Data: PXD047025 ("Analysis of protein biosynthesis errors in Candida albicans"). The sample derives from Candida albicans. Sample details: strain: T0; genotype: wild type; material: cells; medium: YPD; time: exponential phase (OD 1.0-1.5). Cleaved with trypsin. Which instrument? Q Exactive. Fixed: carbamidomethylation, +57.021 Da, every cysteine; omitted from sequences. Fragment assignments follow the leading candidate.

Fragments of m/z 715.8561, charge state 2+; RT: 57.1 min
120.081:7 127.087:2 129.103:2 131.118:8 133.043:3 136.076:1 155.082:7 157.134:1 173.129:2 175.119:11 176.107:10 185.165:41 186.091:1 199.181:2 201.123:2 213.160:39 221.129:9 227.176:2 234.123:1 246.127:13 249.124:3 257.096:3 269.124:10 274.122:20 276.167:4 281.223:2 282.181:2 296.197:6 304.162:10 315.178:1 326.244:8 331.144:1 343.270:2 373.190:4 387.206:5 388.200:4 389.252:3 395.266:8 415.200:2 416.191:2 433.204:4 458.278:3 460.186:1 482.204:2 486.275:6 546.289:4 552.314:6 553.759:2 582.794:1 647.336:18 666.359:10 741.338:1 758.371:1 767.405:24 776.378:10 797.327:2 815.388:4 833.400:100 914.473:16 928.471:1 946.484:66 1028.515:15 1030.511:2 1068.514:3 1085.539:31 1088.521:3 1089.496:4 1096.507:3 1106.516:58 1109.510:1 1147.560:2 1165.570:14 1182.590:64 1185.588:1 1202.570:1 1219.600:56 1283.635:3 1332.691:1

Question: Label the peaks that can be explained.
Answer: 120.081 imm. F; 136.076 imm. Y; 175.119 y1; 221.129 a2; 249.124 b2; 269.124 PGN internal; 276.167 y2; 389.252 y3; 416.191 PGNF internal; 552.314 y4; 582.794 y10-H2O++; 666.359 y5; 767.405 y6; 914.473 y7; 1028.515 y8; 1068.514 y9-NH3; 1085.539 y9; 1165.570 y10-NH3; 1182.590 y10; 1283.635 y11

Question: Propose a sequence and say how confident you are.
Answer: FTPGNFTNYITR
Confidence: confident
Likely co-fragmented peptide: VILCIGETLEER/2 at m/z 716.38, with 213.160 b2; 304.162 y2; 326.244 b3; 433.204 y3; 486.275 b4; 546.289 y4; 647.336 y5; 776.378 y6; 833.400 y7; 946.484 y8; 1106.516 y9; 1219.600 y10; 1332.691 y11